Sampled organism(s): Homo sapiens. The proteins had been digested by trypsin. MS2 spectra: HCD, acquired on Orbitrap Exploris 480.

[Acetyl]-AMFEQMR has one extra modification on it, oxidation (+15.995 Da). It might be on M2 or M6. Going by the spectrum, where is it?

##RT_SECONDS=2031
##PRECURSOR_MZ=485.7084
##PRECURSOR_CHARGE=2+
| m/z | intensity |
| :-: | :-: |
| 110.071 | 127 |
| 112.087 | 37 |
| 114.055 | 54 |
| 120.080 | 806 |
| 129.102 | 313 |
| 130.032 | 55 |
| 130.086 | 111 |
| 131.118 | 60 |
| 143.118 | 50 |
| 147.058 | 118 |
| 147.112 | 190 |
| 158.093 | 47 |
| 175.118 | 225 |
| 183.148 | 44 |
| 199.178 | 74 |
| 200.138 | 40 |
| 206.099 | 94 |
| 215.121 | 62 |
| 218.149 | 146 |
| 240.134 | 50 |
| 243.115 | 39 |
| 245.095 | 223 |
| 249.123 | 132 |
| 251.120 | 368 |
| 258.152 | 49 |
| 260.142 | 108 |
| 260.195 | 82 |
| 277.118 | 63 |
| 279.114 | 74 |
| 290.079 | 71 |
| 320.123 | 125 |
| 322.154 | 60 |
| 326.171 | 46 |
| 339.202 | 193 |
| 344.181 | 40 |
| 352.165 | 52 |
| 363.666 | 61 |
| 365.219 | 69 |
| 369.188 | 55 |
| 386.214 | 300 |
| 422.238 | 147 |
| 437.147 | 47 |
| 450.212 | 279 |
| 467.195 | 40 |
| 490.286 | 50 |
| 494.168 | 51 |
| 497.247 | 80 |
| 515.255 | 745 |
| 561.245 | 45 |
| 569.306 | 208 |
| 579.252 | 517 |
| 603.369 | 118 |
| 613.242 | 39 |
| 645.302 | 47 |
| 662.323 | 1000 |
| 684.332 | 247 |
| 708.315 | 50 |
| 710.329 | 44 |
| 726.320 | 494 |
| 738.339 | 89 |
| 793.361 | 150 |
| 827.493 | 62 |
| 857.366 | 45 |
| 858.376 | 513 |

A modification at M6 accounts for y3 at 450.212, y4 at 579.252 and y5 at 726.320, whereas one at M2 does not. [Acetyl]-AMFEQM[Oxidation]R, with M6 as the site.

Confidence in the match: confident
Interpreted peaks:
175.118: y1 +R
322.154: y2 +M[Oxidation]
450.212: y3 +Q
579.252: y4 +E
726.320: y5 +F
363.666: y5 2+
857.366: y6 +M
114.055: b1 +[Acetyl]-A
245.095: b2 +M
158.093: y1-NH3
386.214: y3-CH4SO
515.255: y4-CH4SO
561.245: y4-H2O
662.323: y5-CH4SO
708.315: y5-H2O
793.361: y6-CH4SO
112.087: immonium R-NH3
120.080: immonium F